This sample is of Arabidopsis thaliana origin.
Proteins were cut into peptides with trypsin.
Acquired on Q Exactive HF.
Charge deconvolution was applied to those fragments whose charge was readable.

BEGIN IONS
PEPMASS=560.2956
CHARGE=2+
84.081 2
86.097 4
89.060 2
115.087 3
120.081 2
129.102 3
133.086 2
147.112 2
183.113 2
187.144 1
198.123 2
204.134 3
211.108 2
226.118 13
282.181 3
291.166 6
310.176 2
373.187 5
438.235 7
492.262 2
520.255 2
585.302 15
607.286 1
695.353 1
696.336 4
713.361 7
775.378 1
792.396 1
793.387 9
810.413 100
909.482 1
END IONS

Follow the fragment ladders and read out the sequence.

At charge 2+, a precursor m/z of 560.2956 gives a neutral mass of 1118.577 Da.

y series (read from the C-terminus; start 19.018, water plus a proton):
y1 147.112: +128.094 = K
y2 204.134: +57.022 = G
y3 291.166: +87.032 = S
y4 438.235: +147.069 = F
y5 585.302: +147.067 = F
y6 713.361: +128.059 = Q
y7 810.413: +97.052 = P
y8 909.482: +99.069 = V
The gap from the last y ion to the whole peptide (MH+) is 210.10, which corresponds to a gap that this step does not resolve

b series, N-terminal residue first, counted from a proton (1.007):
b? 211.108: +210.101 = a gap that this step does not resolve
b? 310.176: +99.068 = V

Together the steps give (210.101 Da)VPQFFSGK, with each open stretch written as its mass.

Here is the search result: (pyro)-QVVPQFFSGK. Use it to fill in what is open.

210.101 Da is (pyro)-QV, whose residues add up to 210.100.
The whole peptide comes to 1118.576 Da, against 1118.577 measured.

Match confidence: very high
Fragment ions: [(84.081, "immonium K-NH3"), (120.081, "immonium F"), (129.102, "y1-H2O"), (147.112, "y1"), (183.113, "a2"), (198.123, "int. PQ-CO"), (204.134, "y2"), (211.108, "b2"), (226.118, "int. PQ"), (282.181, "a3"), (291.166, "y3"), (310.176, "b3"), (373.187, "int. PQF"), (438.235, "y4"), (520.255, "int. PQFF"), (585.302, "y5"), (607.286, "int. PQFFS"), (695.353, "y6-H2O"), (696.336, "y6-NH3"), (713.361, "y6"), (792.396, "y7-H2O"), (793.387, "y7-NH3"), (810.413, "y7"), (909.482, "y8")]